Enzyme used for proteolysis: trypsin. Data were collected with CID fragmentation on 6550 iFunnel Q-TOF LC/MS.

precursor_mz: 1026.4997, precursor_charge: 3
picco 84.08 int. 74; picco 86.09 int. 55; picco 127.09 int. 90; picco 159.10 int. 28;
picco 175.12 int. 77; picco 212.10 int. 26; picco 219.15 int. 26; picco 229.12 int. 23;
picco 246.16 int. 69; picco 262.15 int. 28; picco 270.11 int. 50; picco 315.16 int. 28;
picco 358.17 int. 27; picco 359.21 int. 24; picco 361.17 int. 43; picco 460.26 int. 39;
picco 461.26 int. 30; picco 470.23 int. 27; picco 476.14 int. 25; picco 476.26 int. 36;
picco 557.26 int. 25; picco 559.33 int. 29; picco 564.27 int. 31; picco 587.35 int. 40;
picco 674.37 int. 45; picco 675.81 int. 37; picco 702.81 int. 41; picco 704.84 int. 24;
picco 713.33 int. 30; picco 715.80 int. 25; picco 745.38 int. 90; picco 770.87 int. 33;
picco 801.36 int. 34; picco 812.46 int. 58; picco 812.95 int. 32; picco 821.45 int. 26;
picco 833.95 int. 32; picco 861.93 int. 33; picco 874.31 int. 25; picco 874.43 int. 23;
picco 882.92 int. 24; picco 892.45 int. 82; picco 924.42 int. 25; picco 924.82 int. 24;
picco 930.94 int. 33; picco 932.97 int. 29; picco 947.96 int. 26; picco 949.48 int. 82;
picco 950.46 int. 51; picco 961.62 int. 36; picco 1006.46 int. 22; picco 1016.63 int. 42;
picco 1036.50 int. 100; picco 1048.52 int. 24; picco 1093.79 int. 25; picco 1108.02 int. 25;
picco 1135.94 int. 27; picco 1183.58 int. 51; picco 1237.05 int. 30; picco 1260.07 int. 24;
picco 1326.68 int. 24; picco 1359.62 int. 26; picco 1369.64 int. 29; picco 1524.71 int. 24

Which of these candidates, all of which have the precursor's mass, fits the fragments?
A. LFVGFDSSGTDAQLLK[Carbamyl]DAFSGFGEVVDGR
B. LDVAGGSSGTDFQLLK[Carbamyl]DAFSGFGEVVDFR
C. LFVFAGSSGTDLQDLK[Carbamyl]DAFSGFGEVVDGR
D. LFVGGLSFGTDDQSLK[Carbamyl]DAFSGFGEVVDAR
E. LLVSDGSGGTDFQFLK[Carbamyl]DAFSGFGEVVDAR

D, that is, LFVGGLSFGTDDQSLK[Carbamyl]DAFSGFGEVVDAR. Ion types: b and y; matched: 3 for A, 3 for B, 3 for C, 15 for D and 12 for E.

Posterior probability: 90%
Ions assigned: {"y1": 175.12, "y2": 246.16, "y4": 460.26, "y7": 745.38, "y8": 892.45, "y9": 949.48, "y10": 1036.50, "y11": 1183.58, "y13": 1369.64, "y14^2": 770.87, "y26^2": 1359.62, "b6": 587.35, "b8": 821.45, "b18^2": 947.96, "b24^2": 1260.07, "y8-18": 874.43, "y16-18^2": 861.93, "y23-18^2": 1237.05, "internal GGLS": 315.16, "immonium L/I": 86.09}